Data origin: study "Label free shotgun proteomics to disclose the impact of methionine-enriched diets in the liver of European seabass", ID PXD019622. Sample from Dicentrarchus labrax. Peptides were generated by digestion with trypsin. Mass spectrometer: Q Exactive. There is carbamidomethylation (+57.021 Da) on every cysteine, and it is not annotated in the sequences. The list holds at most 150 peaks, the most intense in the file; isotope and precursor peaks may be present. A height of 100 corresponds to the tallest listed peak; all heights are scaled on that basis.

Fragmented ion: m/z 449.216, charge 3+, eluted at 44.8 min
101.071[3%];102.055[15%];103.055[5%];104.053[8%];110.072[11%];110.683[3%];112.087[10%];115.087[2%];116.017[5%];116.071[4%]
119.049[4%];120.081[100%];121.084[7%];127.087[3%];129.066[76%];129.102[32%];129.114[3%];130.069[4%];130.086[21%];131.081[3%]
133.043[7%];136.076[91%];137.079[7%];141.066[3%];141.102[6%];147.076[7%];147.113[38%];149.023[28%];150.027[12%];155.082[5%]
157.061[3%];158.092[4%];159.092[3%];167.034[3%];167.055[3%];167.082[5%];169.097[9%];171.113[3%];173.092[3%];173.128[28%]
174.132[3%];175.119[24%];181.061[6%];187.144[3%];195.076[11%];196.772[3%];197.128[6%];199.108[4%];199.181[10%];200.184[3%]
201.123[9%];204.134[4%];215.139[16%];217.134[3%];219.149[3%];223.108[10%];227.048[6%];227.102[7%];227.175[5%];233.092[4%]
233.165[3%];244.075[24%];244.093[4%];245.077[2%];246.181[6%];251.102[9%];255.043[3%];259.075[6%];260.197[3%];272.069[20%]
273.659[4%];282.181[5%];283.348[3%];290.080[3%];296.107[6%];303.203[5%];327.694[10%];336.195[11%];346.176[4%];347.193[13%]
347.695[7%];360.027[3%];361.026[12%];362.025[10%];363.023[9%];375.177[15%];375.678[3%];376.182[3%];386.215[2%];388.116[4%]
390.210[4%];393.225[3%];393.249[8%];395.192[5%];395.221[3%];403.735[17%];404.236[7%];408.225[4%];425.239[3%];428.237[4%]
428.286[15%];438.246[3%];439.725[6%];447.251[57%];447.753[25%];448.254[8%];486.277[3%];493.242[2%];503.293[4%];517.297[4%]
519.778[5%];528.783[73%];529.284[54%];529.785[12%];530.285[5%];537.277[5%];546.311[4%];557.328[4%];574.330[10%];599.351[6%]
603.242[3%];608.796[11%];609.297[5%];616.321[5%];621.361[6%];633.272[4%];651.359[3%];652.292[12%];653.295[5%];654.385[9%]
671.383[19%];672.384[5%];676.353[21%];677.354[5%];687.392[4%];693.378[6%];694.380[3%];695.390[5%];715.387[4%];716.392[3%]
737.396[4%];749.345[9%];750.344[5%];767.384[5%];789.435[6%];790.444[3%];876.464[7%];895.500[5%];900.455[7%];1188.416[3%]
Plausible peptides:
1. ECYSLFTNRR: 99%
Molecular formula: C57H88N18O18S | Explained intensity: 44% | Bonds covered: 7 of 9 | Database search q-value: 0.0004
Ion assignments:
102.06: a1
112.09: immonium R-NH3
120.08: immonium F
121.08: immonium F iso1
129.11: immonium R
133.04: immonium C(cam)
136.08: immonium Y
137.08: immonium Y iso1
158.09: y1-NH3
175.12: y1
272.07: b2-H2O
273.66: y4^2
290.08: b2
347.19: y5^2
347.70: y5^2 iso1
395.22: y6-NH3^2
403.74: y6^2
404.24: y6^2 iso1
428.24: y3-NH3
438.25: y7-H2O^2
447.25: y7^2
447.75: y7^2 iso1
448.25: y7^2 iso2
519.78: y8-H2O^2
528.78: y8^2
529.28: y8^2 iso1
529.79: y8^2 iso2
530.29: y8^2 iso3
546.31: y4
608.80: y9^2
609.30: y9^2 iso1
676.35: y5-NH3
677.35: y5-NH3 iso1
693.38: y5
694.38: y5 iso1
789.44: y6-NH3
790.44: y6-NH3 iso1
876.46: y7-NH3